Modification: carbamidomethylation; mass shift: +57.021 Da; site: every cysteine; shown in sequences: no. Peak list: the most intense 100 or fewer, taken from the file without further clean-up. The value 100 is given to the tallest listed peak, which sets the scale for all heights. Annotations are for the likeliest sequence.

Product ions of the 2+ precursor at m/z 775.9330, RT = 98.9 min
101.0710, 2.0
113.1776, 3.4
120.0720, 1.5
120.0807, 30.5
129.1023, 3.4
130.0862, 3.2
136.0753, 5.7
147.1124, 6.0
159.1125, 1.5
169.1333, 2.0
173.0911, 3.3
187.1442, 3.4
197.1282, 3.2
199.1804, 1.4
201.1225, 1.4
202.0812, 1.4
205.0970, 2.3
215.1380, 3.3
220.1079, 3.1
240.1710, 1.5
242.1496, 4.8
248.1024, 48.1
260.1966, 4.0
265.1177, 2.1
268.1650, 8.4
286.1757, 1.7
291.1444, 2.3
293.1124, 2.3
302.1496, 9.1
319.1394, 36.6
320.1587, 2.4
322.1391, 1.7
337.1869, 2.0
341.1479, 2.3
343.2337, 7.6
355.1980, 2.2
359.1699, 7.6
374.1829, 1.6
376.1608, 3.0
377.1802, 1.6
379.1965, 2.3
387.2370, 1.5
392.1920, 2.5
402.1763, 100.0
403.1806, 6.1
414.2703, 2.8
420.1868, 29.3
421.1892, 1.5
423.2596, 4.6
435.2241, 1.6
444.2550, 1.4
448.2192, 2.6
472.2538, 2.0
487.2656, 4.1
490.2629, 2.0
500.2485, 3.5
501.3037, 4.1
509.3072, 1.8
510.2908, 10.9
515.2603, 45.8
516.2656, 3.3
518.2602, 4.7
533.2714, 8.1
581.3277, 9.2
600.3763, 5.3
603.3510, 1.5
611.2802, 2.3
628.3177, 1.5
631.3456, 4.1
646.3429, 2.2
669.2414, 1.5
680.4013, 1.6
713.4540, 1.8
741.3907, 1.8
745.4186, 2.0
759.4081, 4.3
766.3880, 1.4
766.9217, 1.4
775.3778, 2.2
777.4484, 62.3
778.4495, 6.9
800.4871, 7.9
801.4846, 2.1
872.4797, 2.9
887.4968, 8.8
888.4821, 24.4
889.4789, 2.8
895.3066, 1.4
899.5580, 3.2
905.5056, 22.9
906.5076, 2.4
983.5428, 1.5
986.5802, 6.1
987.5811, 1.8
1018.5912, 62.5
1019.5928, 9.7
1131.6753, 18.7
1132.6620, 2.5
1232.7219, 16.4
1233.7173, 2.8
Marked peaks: 147.1124 y1 +K, 260.1966 y2 +L, 423.2596 y3 +Y, 510.2908 y4 +S, 581.3277 y5 +A, 680.4013 y6 +V, 905.5056 y8 +QP, 1018.5912 y9 +I, 1131.6753 y10 +I, 1232.7219 y11 +T, 248.1024 b2 +[Carbamyl]-GF, 319.1394 b3 +A, 420.1868 b4 +T, 533.2714 b5 +I, 129.1023 y1-H2O, 130.0862 y1-NH3, 887.4968 y8-H2O, 888.4821 y8-NH3, 444.2550 y8-H2O++, 402.1763 b4-H2O, 515.2603 b5-H2O, 220.1079 a2, 291.1444 a3, 392.1920 a4, 766.9217 prec-H2O++, 169.1333 int PV-CO, 173.0911 int AT, 187.1442 int TI-CO, 197.1282 int PV, 215.1380 int TI, 242.1496 int IQ, 268.1650 int PVA, 286.1757 int ATI, 302.1496 int FAT-H2O, 320.1587 int FAT, 322.1391 int ASY, 355.1980 int PVAS, 435.2241 int ASYL, 518.2602 int PVASY, 631.3456 int PVASYL, 101.0710 immonium Q, 120.0807 immonium F, 136.0753 immonium Y, 403.1806 b4-H2O 13C, 421.1892 b4 13C, 516.2656 b5-H2O 13C, 889.4789 y8-NH3 13C, 906.5076 y8 13C, 1019.5928 y9 13C, 1233.7173 y11 13C
First choice: [Carbamyl]-GFATIIQPVASYLK, highly likely, 90%
PTMs: carbamylation on the N-terminus
Error: +0.7 ppm
Matched intensity: 75%
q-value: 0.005

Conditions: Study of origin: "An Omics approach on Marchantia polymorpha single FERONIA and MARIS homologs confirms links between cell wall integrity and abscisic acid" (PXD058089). Source species: Marchantia polymorpha. Conditions of this sample: run type: fraction series; material: thallus with rhizoids; pooled conditions: Tak-1, Tak-2, Mpfer-1, Mpmri-1; extract: strong cation exchange fractionation; fraction: SCX fraction 5. Peptides were produced with trypsin as the protease. Mass spectrometer Q Exactive Plus, fragmentation HCD.